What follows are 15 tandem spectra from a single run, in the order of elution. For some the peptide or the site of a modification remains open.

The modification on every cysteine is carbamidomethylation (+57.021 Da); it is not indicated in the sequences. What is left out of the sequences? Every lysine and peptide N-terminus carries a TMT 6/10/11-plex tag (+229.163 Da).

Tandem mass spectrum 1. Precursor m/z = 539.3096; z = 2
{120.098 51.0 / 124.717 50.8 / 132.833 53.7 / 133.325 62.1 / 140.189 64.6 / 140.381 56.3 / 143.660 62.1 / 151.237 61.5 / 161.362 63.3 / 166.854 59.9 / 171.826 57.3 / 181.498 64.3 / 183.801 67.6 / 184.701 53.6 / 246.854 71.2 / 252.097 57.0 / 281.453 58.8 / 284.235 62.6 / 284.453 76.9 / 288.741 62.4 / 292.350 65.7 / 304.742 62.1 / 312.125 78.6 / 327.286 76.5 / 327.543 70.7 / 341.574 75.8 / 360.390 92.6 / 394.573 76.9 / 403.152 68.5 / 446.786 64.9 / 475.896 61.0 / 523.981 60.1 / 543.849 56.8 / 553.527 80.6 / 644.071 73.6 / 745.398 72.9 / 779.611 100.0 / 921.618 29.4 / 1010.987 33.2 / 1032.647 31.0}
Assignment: unassigned
Neutral mass: 1076.605 Da

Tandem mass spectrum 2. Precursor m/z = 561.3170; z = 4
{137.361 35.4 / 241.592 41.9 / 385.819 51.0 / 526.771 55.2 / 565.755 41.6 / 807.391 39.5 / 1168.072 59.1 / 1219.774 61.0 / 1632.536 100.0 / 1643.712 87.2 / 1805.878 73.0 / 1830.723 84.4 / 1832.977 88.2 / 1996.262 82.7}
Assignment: none found
Neutral mass: 2241.239 Da

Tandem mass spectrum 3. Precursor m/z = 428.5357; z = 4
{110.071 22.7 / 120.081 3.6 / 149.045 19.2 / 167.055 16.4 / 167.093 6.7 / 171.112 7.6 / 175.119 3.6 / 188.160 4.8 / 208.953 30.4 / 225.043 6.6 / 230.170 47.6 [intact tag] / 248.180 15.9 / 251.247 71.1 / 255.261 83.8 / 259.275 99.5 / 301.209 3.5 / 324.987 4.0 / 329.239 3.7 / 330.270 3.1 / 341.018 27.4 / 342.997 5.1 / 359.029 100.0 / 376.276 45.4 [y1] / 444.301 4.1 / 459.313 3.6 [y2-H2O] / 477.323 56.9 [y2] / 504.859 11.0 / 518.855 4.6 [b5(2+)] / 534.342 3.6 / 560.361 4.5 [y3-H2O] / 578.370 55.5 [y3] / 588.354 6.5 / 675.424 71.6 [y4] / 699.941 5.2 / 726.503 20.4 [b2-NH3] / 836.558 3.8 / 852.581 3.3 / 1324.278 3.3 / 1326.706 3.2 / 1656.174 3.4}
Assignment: KRPPVPTTK
Certainty: 90%
Calculated monoisotopic mass: 1710.1125 Da
Mass error: +0.7 ppm
From protein: Enkurin (Enkurin, N0E3X2)
Taxon: Mytilus galloprovincialis
Neutral mass: 1710.114 Da

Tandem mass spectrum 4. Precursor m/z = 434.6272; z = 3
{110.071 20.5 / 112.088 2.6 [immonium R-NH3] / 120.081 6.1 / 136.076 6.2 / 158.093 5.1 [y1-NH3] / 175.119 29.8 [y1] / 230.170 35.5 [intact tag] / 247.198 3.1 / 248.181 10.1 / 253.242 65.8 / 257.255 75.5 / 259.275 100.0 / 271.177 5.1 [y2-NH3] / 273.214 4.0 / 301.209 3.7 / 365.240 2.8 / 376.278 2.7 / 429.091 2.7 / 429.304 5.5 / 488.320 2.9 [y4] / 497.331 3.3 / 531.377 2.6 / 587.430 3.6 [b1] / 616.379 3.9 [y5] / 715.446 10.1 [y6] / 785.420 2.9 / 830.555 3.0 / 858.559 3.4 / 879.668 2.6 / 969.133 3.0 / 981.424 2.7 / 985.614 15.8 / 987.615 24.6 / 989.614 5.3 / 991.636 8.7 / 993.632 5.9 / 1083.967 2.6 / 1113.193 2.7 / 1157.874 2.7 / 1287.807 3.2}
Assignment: KVQSILR
Certainty: 85%
Calculated monoisotopic mass: 1300.8597 Da
Mass error: +0.1 ppm
Neutral mass: 1300.860 Da

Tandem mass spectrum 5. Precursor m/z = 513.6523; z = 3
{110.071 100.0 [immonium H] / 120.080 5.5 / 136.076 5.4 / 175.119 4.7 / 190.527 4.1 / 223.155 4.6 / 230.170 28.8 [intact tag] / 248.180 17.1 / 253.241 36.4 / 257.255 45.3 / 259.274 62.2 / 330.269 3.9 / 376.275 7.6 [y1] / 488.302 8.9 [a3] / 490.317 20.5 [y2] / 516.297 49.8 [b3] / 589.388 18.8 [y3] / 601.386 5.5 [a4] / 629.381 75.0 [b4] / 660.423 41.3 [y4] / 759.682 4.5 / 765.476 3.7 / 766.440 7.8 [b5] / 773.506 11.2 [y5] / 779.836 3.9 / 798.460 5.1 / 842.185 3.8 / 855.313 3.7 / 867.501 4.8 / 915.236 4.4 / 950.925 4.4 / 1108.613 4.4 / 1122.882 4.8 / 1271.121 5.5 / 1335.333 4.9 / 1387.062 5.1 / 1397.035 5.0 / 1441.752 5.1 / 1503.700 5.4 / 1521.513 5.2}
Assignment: QSALHIAVNK
Certainty: 99%
Calculated monoisotopic mass: 1537.9346 Da
Mass error: +0.3 ppm
From protein: Poly [ADP-ribose] polymerase (MGAL_10B083871, A0A8B6CDI4)
Taxon: Mytilus galloprovincialis
Neutral mass: 1537.935 Da

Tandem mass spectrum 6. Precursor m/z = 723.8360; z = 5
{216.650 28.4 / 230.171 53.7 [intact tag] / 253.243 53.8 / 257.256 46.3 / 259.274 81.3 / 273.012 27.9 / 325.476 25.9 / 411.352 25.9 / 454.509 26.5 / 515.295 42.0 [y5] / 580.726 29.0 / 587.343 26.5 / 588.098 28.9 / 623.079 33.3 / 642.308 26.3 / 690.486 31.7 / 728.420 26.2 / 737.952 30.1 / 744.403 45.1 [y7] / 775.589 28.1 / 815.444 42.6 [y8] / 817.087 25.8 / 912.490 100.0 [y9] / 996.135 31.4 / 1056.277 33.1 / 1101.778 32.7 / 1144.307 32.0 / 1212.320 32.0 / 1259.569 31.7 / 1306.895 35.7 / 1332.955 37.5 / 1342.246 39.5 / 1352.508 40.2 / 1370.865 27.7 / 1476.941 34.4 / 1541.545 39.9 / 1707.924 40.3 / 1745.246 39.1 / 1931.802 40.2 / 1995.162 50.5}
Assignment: KSNILDKPIHKPTAAATPATQATPAR
Certainty: 60%
Neutral mass: 3614.144 Da

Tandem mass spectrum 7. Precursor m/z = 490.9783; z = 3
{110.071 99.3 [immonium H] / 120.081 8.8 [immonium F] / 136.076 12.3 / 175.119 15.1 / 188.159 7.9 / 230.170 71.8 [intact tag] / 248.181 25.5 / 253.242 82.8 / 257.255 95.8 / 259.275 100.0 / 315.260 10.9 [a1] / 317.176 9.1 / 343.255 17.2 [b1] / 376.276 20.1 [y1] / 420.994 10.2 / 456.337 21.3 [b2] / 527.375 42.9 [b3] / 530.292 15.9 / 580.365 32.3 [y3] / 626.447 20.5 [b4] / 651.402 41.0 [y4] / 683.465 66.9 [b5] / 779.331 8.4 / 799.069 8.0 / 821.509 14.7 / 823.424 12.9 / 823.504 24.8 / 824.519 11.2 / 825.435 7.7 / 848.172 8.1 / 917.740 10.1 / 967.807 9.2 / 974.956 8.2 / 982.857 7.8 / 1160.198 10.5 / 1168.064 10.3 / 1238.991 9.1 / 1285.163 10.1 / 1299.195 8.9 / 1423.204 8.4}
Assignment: IIAVGHAGFK
Certainty: 99%
Calculated monoisotopic mass: 1469.9124 Da
Mass error: +0.4 ppm
From protein: 5'-nucleotidase (MGAL_10B080142, A0A8B6DWU5)
Taxon: Mytilus galloprovincialis
Neutral mass: 1469.913 Da

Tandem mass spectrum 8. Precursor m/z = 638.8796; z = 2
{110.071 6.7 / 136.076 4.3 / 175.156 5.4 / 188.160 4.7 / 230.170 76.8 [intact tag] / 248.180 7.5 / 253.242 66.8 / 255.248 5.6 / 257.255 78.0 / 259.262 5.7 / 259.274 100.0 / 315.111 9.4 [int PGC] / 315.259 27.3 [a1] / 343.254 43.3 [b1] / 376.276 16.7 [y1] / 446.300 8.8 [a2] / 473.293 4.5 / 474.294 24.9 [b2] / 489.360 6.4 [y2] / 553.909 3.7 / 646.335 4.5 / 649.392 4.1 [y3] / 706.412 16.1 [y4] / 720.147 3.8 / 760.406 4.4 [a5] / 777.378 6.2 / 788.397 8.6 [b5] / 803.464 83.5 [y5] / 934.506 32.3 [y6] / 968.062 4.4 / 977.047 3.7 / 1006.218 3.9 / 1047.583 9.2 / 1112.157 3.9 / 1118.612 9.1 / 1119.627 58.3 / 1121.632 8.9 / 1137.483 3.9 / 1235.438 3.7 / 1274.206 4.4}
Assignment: LMPGCIK
Certainty: 95%
Calculated monoisotopic mass: 1275.7449 Da
Mass error: -0.2 ppm
From protein: Transgelin (MGAL_10B015749, A0A8B6CXE7)
Taxon: Mytilus galloprovincialis
Neutral mass: 1275.745 Da

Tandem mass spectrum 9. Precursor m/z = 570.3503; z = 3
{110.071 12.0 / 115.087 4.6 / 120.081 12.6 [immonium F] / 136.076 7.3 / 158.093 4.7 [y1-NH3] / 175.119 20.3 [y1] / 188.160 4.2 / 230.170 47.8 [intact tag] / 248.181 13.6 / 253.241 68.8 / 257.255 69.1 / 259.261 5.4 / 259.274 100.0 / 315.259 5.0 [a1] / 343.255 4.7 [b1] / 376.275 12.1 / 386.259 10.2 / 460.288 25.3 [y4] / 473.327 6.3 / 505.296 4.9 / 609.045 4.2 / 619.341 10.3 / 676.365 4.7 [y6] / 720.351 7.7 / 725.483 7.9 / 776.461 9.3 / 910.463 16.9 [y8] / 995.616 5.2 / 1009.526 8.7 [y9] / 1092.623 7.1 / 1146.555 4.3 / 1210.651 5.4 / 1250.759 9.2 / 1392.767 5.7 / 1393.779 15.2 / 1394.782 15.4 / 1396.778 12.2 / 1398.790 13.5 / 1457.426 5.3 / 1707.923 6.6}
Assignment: IKVSFTDALTR
Certainty: 95%
Calculated monoisotopic mass: 1708.0289 Da
Mass error: +0.1 ppm
From protein: SH3 domain-containing protein (MGAL_10B073607, A0A8B6HA24)
Taxon: Mytilus galloprovincialis
Neutral mass: 1708.029 Da

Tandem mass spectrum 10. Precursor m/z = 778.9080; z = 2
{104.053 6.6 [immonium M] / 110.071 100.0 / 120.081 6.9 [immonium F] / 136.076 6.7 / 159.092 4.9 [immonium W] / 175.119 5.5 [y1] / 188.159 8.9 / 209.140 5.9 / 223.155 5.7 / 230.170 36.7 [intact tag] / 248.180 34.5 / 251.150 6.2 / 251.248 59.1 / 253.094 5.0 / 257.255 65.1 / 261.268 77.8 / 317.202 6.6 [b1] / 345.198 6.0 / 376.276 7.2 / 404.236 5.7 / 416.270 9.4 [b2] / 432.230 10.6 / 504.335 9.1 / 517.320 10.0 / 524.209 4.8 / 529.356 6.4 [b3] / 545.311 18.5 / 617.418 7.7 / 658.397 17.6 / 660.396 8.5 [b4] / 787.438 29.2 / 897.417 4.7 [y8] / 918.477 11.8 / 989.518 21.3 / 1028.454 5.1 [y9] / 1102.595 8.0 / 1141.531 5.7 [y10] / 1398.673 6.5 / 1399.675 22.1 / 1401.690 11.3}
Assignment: SVIMWFSSGGTR
Certainty: 85%
Calculated monoisotopic mass: 1555.8020 Da
Mass error: -0.3 ppm
Neutral mass: 1555.801 Da

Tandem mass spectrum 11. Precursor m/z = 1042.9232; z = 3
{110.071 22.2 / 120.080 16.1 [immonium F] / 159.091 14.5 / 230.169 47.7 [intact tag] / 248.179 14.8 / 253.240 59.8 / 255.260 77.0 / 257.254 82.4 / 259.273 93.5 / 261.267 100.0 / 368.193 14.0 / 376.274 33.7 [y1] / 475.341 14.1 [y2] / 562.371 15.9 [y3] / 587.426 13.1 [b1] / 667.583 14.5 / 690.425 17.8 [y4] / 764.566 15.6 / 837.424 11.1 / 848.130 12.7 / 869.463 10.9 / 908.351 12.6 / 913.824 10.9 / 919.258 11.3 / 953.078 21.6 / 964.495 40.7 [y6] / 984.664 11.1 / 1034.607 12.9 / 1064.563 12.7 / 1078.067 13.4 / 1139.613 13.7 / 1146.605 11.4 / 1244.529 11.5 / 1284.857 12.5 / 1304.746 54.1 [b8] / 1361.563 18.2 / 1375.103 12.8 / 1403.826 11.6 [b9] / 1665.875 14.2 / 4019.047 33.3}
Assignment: KVGIAFDDVLASLEFVNCQSVK
Certainty: 90%
Calculated monoisotopic mass: 3125.7403 Da
Mass error: +2.4 ppm
From protein: Adenylyl cyclase-associated protein (MGAL_10B040903, A0A8B6D2D4)
Taxon: Mytilus galloprovincialis
Neutral mass: 3125.748 Da

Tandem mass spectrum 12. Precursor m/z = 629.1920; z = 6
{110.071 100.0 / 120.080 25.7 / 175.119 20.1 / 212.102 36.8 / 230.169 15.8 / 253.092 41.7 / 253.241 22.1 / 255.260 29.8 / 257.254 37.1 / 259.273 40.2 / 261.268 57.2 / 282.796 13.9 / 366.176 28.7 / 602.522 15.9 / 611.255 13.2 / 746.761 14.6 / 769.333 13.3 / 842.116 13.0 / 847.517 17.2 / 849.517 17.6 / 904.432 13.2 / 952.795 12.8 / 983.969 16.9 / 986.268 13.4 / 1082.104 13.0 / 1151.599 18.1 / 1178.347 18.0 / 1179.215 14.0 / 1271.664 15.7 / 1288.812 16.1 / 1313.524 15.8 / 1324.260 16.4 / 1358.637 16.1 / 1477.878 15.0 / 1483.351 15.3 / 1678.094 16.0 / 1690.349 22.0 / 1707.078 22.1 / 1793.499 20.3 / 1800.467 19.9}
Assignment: not identified
Neutral mass: 3769.108 Da

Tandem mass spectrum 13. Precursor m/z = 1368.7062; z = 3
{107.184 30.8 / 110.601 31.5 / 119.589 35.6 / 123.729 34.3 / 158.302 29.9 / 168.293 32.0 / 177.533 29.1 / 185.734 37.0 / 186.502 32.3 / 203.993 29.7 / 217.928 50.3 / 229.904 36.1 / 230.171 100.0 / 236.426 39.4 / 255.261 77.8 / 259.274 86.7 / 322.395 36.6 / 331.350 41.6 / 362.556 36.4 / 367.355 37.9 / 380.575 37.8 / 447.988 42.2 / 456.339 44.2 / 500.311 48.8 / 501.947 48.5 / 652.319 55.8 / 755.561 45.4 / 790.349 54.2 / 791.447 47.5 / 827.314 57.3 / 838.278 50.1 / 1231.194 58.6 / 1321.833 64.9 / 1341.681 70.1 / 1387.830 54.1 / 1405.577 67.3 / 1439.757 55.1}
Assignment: unknown
Neutral mass: 4103.097 Da

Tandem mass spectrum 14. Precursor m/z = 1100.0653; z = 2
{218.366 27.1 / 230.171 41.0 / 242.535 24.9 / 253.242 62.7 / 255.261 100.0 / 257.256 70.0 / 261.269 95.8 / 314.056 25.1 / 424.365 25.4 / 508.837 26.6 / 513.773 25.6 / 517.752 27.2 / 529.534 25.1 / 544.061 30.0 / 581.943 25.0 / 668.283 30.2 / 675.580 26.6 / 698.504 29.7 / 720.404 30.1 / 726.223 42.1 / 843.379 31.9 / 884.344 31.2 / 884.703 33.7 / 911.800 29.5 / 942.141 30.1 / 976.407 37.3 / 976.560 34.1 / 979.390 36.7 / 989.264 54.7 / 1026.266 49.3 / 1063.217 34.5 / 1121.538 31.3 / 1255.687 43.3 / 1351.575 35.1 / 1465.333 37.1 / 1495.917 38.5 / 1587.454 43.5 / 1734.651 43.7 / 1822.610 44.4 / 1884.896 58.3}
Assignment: no peptide assigned
Neutral mass: 2198.116 Da

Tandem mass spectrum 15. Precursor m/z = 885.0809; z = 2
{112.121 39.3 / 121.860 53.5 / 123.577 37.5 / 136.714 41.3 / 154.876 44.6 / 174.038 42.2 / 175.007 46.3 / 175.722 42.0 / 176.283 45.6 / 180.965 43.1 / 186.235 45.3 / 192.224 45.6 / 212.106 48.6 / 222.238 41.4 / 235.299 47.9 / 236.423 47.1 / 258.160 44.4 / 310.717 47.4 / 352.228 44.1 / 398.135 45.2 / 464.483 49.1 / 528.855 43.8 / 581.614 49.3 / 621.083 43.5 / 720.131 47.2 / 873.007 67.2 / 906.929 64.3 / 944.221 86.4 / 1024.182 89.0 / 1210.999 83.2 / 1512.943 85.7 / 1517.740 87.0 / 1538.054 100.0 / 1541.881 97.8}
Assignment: not identified
Neutral mass: 1768.147 Da

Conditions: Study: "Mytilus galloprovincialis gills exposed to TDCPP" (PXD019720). Derived from Mytilus galloprovincialis. Sample conditions: run type: fraction series; material: gills; mixed conditions: control, solvent control (acetone) and TDCPP 10 µg/L at 7 and 28 days; extract: high pH reversed-phase peptide fraction; fraction: fraction 8. The peptides result from digestion with trypsin. The data come from LTQ Orbitrap Elite.